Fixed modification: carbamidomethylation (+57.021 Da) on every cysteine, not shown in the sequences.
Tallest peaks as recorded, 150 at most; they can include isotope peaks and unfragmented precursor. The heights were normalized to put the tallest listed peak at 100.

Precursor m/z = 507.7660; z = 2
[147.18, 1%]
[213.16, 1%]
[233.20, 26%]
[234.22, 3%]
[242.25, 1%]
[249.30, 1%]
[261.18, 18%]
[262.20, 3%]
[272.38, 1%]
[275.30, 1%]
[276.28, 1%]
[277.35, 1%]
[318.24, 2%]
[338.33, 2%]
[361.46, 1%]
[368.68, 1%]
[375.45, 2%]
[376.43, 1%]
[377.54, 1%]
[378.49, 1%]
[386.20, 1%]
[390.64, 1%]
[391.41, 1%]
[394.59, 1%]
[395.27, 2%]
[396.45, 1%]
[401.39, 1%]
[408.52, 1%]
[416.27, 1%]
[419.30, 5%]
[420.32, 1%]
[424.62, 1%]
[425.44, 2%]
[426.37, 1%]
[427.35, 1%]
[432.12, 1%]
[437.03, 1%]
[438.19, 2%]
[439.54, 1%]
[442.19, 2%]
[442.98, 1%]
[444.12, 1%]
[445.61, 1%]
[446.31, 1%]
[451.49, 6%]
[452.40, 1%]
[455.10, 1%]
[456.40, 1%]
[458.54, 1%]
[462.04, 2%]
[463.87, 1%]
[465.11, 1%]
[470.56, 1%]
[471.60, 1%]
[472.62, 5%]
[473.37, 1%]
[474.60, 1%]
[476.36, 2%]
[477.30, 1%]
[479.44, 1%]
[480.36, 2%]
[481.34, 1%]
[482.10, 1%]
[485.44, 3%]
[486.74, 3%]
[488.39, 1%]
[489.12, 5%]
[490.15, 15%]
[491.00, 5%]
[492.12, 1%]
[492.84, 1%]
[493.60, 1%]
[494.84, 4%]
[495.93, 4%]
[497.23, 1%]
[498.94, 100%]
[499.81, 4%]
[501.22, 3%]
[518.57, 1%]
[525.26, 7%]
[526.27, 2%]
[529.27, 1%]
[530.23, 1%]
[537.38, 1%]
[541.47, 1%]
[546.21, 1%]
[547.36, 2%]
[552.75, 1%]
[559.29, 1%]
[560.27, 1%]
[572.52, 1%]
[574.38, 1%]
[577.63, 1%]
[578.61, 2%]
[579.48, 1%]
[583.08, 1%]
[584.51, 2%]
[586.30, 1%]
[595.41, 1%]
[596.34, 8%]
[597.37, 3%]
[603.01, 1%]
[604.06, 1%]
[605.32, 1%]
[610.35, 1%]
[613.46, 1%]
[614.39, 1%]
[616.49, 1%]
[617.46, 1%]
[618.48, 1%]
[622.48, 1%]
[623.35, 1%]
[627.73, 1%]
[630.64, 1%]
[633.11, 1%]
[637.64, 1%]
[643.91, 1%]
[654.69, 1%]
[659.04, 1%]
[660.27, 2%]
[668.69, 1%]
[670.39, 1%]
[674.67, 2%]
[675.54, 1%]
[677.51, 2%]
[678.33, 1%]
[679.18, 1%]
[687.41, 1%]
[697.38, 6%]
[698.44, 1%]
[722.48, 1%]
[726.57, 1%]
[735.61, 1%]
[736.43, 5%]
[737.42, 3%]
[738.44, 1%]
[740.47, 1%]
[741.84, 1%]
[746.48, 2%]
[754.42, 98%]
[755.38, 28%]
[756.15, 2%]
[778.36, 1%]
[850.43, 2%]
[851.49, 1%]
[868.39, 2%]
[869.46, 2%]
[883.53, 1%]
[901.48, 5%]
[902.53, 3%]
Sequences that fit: {"LFGTASYQK": "99%"}
PTMs: none
Matched intensity: 68%
Cleavages seen: 5 of 8
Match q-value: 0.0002
Annotated peaks: 525.26 y4 | 596.34 y5 | 697.38 y6 | 754.42 y7 | 901.48 y8 | 451.49 y8(2+) | 261.18 b2 | 419.30 b4 | 490.15 b5 | 736.43 y7-H2O | 233.20 a2 | 498.94 parent-H2O(2+) | 420.32 b4 13C | 491.00 b5 13C | 526.27 y4 13C | 597.37 y5 13C | 698.44 y6 13C | 755.38 y7 13C | 902.53 y8 13C

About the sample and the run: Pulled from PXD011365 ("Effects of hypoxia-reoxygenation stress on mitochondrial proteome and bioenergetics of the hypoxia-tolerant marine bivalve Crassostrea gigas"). The sample was taken from Magallana gigas. Recorded for this sample: material: gill mitochondria; extract: phosphoprotein-enriched mitochondrial proteins. Cleaved with trypsin. The fragment scans are low resolution (about ±0.5 m/z).